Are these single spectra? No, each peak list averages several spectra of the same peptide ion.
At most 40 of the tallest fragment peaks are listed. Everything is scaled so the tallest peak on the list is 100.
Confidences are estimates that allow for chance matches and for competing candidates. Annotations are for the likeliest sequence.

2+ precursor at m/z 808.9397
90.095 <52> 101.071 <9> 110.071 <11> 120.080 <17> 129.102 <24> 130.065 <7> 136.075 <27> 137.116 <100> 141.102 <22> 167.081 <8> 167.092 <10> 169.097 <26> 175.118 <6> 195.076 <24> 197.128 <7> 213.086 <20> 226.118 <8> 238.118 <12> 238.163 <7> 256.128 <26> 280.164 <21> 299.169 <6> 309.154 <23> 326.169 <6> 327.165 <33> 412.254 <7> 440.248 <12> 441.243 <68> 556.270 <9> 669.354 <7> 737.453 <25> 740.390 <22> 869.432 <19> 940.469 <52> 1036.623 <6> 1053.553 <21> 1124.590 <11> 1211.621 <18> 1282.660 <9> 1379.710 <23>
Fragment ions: 441.243 (y4); 556.270 (y5); 669.354 (y6); 740.390 (y7); 869.432 (y8); 940.469 (y9); 1053.553 (y10); 1124.590 (y11); 1211.621 (y12); 1282.660 (y13); 1379.710 (y14); 238.163 (b2); 238.118 (internal PAS-H2O); 256.128 (internal PAS); 327.165 (internal PASA); 440.248 (internal PASAI); 101.071 (Q immonium)
Ranking: {"TK[Label:13C(6)15N(2)]PASAIAEAIDAGQR[Label:13C(6)15N(4)]": "near certain, 99%"}
Modifications: a heavy SILAC label on K2 and a heavy SILAC label on R16; Calculated mass: 1615.8649 Da; Share of listed intensity explained: 44%; Backbone bonds with an ion: 11 of 15; Protein: Pyridoxal phosphate homeostasis protein (yggS, P67080); Residues: 37-52

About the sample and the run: Sample from Escherichia coli. Fragmentation: HCD.